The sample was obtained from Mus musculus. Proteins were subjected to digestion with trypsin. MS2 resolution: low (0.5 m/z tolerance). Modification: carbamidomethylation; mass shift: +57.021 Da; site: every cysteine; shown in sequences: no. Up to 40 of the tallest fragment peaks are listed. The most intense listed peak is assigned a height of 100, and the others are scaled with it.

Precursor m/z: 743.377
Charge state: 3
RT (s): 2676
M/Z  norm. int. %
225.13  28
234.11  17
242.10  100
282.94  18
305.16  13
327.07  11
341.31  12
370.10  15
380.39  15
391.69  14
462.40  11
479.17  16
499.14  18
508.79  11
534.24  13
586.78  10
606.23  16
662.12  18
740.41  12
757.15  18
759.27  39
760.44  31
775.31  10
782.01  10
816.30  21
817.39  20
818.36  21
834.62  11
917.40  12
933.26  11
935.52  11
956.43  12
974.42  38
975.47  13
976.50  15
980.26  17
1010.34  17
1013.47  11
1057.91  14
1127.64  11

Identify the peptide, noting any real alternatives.
LQVAKAEEEQQGTGPGAGTAASK
Posterior probability: 99%
Next best: none found

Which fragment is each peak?
225.13 b2-NH3 | 234.11 y2 | 242.10 b2 | 305.16 y3 | 341.31 b3 | 380.39 y9²⁺ | 534.24 y6 | 740.41 b7 | 759.27 y9 | 775.31 b15-NH3²⁺ or b15-H2O²⁺ | 816.30 y10 | 917.40 y11 | 935.52 y20-H2O²⁺ | 956.43 y12-H2O | 974.42 y12 | 975.47 y12 iso1 | 1057.91 y22²⁺

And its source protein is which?
Rho GTPase-activating protein 45 (Arhgap45, Q3TBD2), residues 420 to 442.

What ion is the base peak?
The peak at m/z 242.10 is the ion b2, which here means the first 2 residues (LQ), charge 1+.

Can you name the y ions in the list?
y2, y3, y6, y9, y10, y11, y12 and y22.

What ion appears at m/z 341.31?
m/z 341.31 is b3: the first 3 residues (LQV), charge 1+.